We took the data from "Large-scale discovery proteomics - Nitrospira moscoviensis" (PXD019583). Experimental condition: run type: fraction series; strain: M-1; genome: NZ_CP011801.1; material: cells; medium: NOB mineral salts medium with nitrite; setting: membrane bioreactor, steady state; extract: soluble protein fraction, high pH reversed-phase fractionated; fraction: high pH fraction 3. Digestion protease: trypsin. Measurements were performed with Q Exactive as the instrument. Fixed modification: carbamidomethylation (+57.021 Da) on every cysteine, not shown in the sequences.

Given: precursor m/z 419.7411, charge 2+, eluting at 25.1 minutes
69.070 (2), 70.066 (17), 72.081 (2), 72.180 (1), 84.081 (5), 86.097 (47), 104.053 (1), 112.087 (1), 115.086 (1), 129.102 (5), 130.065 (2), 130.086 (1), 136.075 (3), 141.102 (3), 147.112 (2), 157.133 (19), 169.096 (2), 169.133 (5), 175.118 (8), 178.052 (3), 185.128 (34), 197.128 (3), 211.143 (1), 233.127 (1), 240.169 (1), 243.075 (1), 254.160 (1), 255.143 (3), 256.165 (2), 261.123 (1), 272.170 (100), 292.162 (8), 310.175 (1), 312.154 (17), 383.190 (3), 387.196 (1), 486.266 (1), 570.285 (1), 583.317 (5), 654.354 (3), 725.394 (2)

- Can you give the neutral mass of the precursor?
  The value is 837.468 Da, the product of (m/z − 1.00728) and 2.

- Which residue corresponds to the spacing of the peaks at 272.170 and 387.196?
  The two peaks differ by 115.026; this matches aspartate (D), residue mass 115.027.

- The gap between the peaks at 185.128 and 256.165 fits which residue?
  Gap of 71.037 observed, consistent with residue mass 71.037 for alanine (A).

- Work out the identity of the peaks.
  175.118 y1; 272.170 y2; 387.196 y3; 486.266 y4; 583.317 y5; 292.162 y5^2+; 654.354 y6; 725.394 y7; 185.128 b2; 256.165 b3; 254.160 y2-H2O; 255.143 y2-NH3; 157.133 a2; 141.102 internal AP-CO; 169.096 internal AP; 169.133 internal PV-CO; 197.128 internal PV; 312.154 internal PVD; 383.190 internal APVD; 70.066 Imm-P; 72.081 Imm-V; 86.097 Imm-L/I; 112.087 Imm-R-NH3

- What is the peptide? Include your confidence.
  IAAPVDPR
Match probability: 99%